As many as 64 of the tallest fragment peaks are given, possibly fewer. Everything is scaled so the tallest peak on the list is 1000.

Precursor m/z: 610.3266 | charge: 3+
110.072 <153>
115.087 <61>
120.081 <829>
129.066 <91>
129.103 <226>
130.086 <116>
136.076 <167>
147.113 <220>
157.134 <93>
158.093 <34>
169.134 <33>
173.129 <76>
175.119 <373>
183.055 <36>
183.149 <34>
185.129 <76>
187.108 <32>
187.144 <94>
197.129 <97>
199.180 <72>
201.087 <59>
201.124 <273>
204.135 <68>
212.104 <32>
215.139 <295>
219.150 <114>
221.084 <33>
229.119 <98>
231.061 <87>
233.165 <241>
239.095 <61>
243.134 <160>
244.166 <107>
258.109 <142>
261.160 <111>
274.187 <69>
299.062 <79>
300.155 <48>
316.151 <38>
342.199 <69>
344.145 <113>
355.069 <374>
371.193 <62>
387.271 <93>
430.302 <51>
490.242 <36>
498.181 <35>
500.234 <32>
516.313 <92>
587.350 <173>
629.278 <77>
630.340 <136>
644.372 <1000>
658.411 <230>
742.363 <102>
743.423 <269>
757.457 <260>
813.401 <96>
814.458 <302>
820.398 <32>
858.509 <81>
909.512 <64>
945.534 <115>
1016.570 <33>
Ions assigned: {"y1": 175.12, "y2": 274.19, "y3": 387.27, "y4": 516.31, "y5": 587.35, "y6": 644.37, "y7": 757.46, "y8": 858.51, "y9": 945.53, "y10": 1016.57, "b2": 243.13, "b3": 300.16, "b4": 371.19, "b5": 500.23, "b6": 629.28, "b7": 742.36, "b8": 813.40, "y1-17": 158.09, "a2": 215.14, "int(EGA)": 258.11, "int(ELV)": 342.20}
What it could be:
#1 LEGAEELAASTLGAELVR (prob. 0.99)
Formula: C78H133N21O29
Calculated monoisotopic mass: 1827.9578 Da
Error: +0.1 ppm
Explained intensity: 38%
Cleavages seen: 16 of 17
Protein: SFRICE_006854 (LOC118279440, A0A2H1W627)
Species: Spodoptera frugiperda
Precursor neutral mass: 1827.958 Da
Residues the ladder does not order: L1-E2

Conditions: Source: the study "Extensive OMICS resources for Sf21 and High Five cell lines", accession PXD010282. The study covers Spodoptera frugiperda and Trichoplusia ni. Conditions of this sample: strain: Sf21; material: cells; extract: tryptic peptides, high pH reversed-phase prefractionated; method: MaxQuant Andromeda peak list, HCD FTMS. Digestion protease: trypsin. Note that fragments of known charge are reported as if singly charged.